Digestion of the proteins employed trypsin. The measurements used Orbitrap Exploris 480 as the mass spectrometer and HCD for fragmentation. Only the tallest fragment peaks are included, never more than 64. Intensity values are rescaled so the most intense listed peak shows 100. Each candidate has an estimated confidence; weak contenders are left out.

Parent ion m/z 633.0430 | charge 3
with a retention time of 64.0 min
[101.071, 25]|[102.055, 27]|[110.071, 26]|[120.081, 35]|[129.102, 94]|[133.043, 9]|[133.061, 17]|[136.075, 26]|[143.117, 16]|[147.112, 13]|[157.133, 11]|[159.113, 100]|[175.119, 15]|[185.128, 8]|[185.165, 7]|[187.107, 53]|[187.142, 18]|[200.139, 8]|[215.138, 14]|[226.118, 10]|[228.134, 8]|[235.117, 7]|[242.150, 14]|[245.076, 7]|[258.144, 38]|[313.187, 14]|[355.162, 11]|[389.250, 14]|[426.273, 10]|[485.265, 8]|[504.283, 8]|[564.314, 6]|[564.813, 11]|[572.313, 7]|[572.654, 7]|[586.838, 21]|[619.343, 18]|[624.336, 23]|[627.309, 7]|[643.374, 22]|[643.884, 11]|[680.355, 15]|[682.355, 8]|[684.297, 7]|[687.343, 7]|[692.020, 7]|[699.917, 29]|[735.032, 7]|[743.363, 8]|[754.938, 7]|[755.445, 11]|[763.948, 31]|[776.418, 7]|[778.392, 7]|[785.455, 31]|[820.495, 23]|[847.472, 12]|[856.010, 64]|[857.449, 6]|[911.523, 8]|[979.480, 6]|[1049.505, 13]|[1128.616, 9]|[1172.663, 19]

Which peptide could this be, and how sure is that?
SVALQLISATKPLAN[Deamidated]GKGK
Estimated probability: 98%

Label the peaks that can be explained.
y1+ at 147.112; y4+ at 389.250; y5+ at 504.283; y8+ at 785.455; y12+ at 1172.663; y12++ at 586.838; y13++ at 643.374; y14++ at 699.917; y15++ at 763.948; y16++ at 820.495; y17++ at 856.010; b2+ at 187.107; b3+ at 258.144; b15++ at 754.938; y1-H2O+ at 129.102; y15-NH3++ at 755.445; a2+ at 159.113; int. AL-CO at 157.133; int. AL at 185.128; int. LQ at 242.150; int. ALQ at 313.187; int. ALQL at 426.273; imm Q at 101.071

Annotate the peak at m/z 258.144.
The peak at m/z 258.144 is the ion b3+, which here means the first 3 residues (SVA), charge 1+.

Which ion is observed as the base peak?
m/z 159.113: a2+, the first 2 residues (SV), charge 1+, minus CO.

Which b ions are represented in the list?
b2, b3 and b15.